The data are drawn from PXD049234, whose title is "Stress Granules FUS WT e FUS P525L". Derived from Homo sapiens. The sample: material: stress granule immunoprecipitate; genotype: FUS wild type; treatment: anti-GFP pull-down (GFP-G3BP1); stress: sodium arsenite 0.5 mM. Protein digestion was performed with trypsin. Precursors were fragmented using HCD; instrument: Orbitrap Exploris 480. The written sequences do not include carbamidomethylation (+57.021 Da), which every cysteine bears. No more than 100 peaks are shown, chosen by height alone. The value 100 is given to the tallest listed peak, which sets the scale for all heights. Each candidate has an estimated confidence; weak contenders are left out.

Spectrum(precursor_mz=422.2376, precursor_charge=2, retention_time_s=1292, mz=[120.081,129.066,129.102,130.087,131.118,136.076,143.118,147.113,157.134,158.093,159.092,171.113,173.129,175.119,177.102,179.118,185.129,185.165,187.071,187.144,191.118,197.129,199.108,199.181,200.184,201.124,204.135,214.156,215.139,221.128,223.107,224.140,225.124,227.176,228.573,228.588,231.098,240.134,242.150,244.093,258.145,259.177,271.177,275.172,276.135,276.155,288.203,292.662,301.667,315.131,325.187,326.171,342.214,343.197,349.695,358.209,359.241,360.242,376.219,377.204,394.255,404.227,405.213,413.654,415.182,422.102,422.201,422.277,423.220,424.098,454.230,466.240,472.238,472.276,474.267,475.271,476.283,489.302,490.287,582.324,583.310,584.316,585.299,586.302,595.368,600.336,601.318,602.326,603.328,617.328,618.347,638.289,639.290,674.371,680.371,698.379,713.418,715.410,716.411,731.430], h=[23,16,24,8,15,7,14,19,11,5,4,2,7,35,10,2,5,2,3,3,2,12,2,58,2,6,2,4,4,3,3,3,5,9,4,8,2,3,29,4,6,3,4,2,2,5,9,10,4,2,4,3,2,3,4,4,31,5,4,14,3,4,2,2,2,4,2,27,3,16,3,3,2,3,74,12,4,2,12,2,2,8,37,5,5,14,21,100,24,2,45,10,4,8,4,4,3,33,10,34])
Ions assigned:
ion	m/z
y(5)	602.326
y(4)	474.267
y(5)-17	585.299
y(1)	175.119
y(6)	715.410
y(3)	359.241
b(3)	242.150
y(5) 13C	603.328
b(2)	129.066
y(4) 13C	475.271
internal-AL-28	157.134
y(6) 13C	716.411
y(5)-18^2	292.662
y(2)	288.203
y(5)-18	584.316
y(5)-17 13C	586.302
y(1)-17	158.093
internal-AL	185.129
y(3) 13C	360.242
y(6)^2	358.209
y(6)-17^2	349.695
a(3)	214.156
internal-QD	244.093
y(2)-17	271.177
y(5)^2	301.667
y(6)-17	698.379
b(3)-18	224.140
internal-DA	187.071
internal-QDA	315.131
y(3)-17	342.214
Shortlist:
1. GALQDALR | 99%
Molecular formula: C35H62N12O12 | Mass error: -0.4 ppm | Intensity explained: 47% | Bonds covered: 6 of 7 | Protein: Pericentrin (PCNT, O95613) | Location: 1156-1163 | Taxon: Homo sapiens
Likely also present: LLQLTEK (2+, m/z 422.76): y(1) 147.113, b(2) 227.176, y(2) 276.155, y(3) 377.204, y(4) 490.287, y(5) 618.347, y(6) 731.430